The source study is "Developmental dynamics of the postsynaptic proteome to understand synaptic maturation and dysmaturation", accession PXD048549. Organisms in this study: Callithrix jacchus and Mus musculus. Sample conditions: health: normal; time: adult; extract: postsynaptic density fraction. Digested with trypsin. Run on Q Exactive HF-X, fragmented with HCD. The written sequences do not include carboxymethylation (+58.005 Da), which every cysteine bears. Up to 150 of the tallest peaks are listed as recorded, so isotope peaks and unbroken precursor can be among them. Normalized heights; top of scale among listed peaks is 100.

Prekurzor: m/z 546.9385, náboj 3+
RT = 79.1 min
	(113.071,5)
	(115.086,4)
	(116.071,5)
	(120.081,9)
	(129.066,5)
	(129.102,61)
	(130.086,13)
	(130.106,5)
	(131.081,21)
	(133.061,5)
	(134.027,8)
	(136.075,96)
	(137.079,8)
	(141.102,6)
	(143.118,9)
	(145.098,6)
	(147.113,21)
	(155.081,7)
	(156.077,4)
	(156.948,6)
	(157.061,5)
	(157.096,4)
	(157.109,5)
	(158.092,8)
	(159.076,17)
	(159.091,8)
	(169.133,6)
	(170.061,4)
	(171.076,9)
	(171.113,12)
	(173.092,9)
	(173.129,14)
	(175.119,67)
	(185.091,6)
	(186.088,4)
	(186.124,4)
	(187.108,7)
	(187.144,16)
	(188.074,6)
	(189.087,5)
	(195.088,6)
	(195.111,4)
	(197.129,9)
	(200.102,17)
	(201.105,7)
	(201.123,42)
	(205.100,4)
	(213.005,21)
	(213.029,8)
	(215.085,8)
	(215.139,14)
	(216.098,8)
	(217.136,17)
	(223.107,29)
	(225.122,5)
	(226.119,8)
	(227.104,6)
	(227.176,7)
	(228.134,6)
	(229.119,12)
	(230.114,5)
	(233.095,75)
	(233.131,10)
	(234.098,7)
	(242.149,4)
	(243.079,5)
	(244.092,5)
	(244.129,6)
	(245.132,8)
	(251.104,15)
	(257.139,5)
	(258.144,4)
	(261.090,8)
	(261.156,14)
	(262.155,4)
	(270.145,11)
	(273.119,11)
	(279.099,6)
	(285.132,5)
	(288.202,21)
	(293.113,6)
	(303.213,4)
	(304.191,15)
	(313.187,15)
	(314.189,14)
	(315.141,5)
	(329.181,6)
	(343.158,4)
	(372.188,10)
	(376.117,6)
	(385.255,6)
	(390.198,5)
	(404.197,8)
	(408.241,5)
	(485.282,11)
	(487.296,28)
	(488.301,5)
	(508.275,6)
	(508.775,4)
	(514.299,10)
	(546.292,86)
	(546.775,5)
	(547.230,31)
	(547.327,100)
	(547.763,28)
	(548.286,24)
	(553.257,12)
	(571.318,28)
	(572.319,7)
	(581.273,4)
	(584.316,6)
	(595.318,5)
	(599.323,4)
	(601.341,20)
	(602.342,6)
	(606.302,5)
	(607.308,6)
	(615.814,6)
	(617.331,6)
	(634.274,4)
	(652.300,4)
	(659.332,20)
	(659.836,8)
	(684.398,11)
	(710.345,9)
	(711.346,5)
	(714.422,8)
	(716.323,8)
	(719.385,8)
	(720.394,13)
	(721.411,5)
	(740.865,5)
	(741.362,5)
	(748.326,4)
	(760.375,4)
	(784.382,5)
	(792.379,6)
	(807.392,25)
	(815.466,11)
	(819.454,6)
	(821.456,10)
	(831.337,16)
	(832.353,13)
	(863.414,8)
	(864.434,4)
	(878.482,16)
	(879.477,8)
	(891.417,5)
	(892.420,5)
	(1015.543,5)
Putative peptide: ASYSSQHGHLGPELR
Conf.: near certain, 99%
Formula: C70H107N23O23 | Matched intensity: 22% | Bond coverage: 12 of 14 | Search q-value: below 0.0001 | Neutral mass: 1637.794 Da
Fragment annotation: {"175.119": "y(1)", "288.202": "y(2)", "514.299": "y(4)", "571.318": "y(5)", "684.398": "y(6)", "821.456": "y(7)", "878.482": "y(8)", "1015.543": "y(9)", "508.275": "y(9)(2+)", "615.814": "y(11)(2+)", "659.332": "y(12)(2+)", "740.865": "y(13)(2+)", "784.382": "y(14)(2+)", "159.076": "b(2)", "157.109": "y(1)-18", "158.092": "y(1)-17", "607.308": "y(11)-17(2+)", "131.081": "a(2)", "136.075": "imm(Y)", "137.079": "imm(Y)+i", "508.775": "y(9)(2+)+i", "572.319": "y(5)+i", "659.836": "y(12)(2+)+i", "741.362": "y(13)(2+)+i", "879.477": "y(8)+i"}